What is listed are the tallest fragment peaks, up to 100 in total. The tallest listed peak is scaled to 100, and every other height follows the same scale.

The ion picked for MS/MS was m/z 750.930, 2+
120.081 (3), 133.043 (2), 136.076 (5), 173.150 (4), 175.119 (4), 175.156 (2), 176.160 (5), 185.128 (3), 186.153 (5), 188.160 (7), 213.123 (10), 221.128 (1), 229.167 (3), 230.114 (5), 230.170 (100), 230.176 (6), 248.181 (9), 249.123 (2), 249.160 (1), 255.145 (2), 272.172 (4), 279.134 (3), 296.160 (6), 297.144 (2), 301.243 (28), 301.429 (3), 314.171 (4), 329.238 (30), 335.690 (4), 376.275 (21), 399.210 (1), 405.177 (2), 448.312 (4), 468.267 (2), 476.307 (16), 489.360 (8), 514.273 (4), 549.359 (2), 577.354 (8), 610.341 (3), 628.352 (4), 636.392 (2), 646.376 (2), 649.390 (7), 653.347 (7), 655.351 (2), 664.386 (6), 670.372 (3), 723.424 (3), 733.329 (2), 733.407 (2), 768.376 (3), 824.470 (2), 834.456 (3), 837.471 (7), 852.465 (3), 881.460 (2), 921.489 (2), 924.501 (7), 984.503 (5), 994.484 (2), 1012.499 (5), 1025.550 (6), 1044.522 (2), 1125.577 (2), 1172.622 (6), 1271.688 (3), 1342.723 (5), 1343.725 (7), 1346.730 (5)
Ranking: {"[+229.1629]-VFTSSTC[+57.0215]LK[+229.1629]": "confident"}
Modifications: a TMT 6/10/11-plex tag on the N-terminus, carbamidomethylation on C7 and a TMT 6/10/11-plex tag on K9
Molecular formula: C61[13C]8H115N13[15N]2O19S
Monoisotopic mass: 1499.8423 Da
Cleavages seen: 7 of 8
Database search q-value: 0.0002
Protein match: E3 ubiquitin-protein ligase HECW1 (Hecw1, Q8K4P8)
Protein positions: 974-982
Taxon: Mus musculus
Stretches of unproven order: S5-T6
Annotation: 376.275 y1; 489.360 y2; 649.390 y3; 837.471 y5; 924.501 y6; 1025.550 y7; 1172.622 y8; 329.238 b1; 476.307 b2; 577.354 b3; 664.386 b4; 852.465 b6; 1012.499 b7; 1125.577 b8; 646.376 b4-H2O; 733.407 b5-H2O; 834.456 b6-H2O; 994.484 b7-H2O; 301.243 a1; 448.312 a2; 549.359 a3; 636.392 a4; 824.470 a6; 984.503 a7; 120.081 F immonium; 133.043 C(cam) immonium; 230.170 whole tag

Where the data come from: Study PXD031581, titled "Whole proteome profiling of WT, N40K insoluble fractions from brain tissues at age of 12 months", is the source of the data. The sample is from Mus musculus. Conditions of this sample: run type: fraction series; material: hippocampus; time: 12 months of age; extract: RIPA-insoluble fraction (8 M urea, 2% SDS); tmt mix: wild type and N40K transgenic; fraction: 30. The protein sample was treated with trypsin for digestion. Instrument and fragmentation method: Q Exactive HF, HCD.